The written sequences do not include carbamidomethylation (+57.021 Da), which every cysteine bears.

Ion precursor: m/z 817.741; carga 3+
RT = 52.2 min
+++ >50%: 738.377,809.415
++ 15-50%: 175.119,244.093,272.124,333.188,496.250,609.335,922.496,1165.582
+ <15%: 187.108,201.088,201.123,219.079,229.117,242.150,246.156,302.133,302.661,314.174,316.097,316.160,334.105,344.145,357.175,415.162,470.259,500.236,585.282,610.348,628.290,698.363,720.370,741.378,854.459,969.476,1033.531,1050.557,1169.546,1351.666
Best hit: GVDLDQLLDMSVDQLAELYSAR, almost certain, 99%
PTMs: none; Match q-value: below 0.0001; Organism: Echinococcus multilocularis; Precursor neutral mass: 2450.201 Da; Order not shown by the fragments: G1-D3, L4-D5, D9-V12
Interpreted peaks: 809.415 -> y7; 738.377 -> y6; 496.250 -> y4; 609.335 -> y5; 922.496 -> y8; 244.093 -> int(DQ); 333.188 -> y3; 272.124 -> b3; 1165.582 -> y10; 175.119 -> y1; 741.378 -> b7; 357.175 -> int(LDQ); 1050.557 -> y9; 201.123 -> int(DL-CO); 229.117 -> int(DL); 1033.531 -> y9-NH3; 246.156 -> y2; 187.108 -> int(SV); 344.145 -> int(DLD); 316.097 -> int(DMS-H2O); 854.459 -> b8; 302.133 -> int(SVD); 628.290 -> b6; 201.088 -> int(AE); 500.236 -> b5; 219.079 -> int(MS); 242.150 -> int(QL); 720.370 -> y6-H2O; 334.105 -> int(DMS); 1169.546 -> b11-H2O; 470.259 -> int(LDQL); 316.160 -> y3-NH3

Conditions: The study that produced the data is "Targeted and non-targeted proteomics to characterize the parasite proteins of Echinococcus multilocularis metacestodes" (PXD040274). Source organism: Echinococcus multilocularis. Experimental condition: material: metacestode vesicle tissue; method: nanoLC C18, Q Exactive, data-dependent label-free. Proteins were subjected to digestion with trypsin. The method of fragmentation was HCD.